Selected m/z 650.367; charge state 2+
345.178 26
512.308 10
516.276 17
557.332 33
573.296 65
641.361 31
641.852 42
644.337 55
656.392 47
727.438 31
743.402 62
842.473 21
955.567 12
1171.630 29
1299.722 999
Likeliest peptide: KTDLVVAGPGAGSK
Match confidence: 0.99
Modifications: none
Formula: C56H98N16O19
Calculated mass: 1298.7194 Da
Intensity explained: 99%
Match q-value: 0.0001
Protein: DNA ligase (ligA, B8H5Y7)
Location: 747-760
Organism: Caulobacter vibrioides
Measured neutral mass: 1298.719 Da
Residues the ladder does not order: T2-D3, P9-K14
What each peak is: 1299.722 precursor, 573.296 y7, 743.402 y9, 644.337 y8, 656.392 b6, 641.852 precursor-NH3²⁺, 557.332 b5, 727.438 b7, 641.361 precursor-H2O²⁺, 1171.630 y13, 345.178 b3, 842.473 y10, 516.276 y6, 955.567 y11

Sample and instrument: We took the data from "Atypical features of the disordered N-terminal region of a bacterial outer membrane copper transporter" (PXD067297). Origin (species): Caulobacter vibrioides NA1000. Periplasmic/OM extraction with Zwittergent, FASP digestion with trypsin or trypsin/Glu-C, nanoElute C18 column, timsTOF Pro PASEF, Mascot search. Experimental condition: strain: NA1000; medium: PYE. Proteins were cut into peptides with trypsin. Mass spectrometer used: timsTOF Pro.